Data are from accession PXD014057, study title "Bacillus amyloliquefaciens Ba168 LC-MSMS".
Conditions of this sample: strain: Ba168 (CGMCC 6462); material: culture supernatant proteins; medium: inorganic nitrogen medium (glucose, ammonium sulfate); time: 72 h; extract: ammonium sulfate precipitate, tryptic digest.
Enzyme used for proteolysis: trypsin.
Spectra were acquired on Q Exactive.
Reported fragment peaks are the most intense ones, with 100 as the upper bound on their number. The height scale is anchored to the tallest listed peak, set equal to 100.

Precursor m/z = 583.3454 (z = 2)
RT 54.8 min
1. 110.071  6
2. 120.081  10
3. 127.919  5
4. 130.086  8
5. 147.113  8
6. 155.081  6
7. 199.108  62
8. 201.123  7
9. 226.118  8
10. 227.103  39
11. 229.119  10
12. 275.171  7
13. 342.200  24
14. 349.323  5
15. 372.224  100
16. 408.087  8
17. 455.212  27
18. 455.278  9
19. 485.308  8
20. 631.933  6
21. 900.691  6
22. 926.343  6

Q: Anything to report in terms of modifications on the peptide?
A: Negative.

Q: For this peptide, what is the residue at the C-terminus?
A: K = lysine.

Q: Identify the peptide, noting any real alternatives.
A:
1. PEIDILIPGAK | 99%

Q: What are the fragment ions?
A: 372.224 y4+, 199.108 a2+, 227.103 b2+, 455.212 b4+, 342.200 internal IDI, 229.119 internal ID, 130.086 y1-NH3+, 485.308 y5+, 147.113 y1+, 226.118 internal PGA, 275.171 y3+, 201.123 y2-NH3+, 155.081 internal PG